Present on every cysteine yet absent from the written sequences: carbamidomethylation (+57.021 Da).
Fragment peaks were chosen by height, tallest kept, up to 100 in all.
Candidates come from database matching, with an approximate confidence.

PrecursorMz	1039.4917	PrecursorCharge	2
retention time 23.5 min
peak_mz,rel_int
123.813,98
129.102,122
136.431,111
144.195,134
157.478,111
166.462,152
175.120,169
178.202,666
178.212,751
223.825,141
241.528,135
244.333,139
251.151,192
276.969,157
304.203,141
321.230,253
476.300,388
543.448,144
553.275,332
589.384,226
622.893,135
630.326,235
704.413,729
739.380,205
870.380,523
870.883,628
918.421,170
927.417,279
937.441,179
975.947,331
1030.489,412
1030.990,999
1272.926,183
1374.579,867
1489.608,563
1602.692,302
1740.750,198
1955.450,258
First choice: KPLHLDGGYCSPAEGFSSR
How sure: high, 90%
Alternatives: none
Mods: only the fixed ones; Chemical formula: C90H136N26O29S; Theoretical neutral mass: 2076.9687 Da; Precursor error: +0.1 ppm; Matched intensity: 58%; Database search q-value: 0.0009; Protein: Histone-lysine N-methyltransferase SETD5 (SETD5, Q9C0A6); Protein's organism: Homo sapiens; Measured neutral mass: 2076.969 Da
Fragment ions: 1030.990 p-NH3++ | 1374.579 y13 | 704.413 b6 | 870.883 y16++ 13C | 1489.608 y14 | 870.380 y16++ | 1030.489 p-H2O++ | 476.300 b4 | 553.275 y5 | 1602.692 y15 | 321.230 b3-H2O | 589.384 b5 | 251.151 internal LH | 937.441 y9 | 175.120 y1

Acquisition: In terms of species, the sample is from Homo sapiens. Conditions of this sample: material: cells; genotype: overexpression of Flag-tagged SETD5 and OGT; treatment: Thiamet-G (OGA inhibitor); extract: anti-FLAG immunoprecipitation, SETD5 gel band in-gel tryptic digest. Proteins were subjected to digestion with trypsin. Mass spectrometer Orbitrap Fusion Lumos, fragmentation HCD.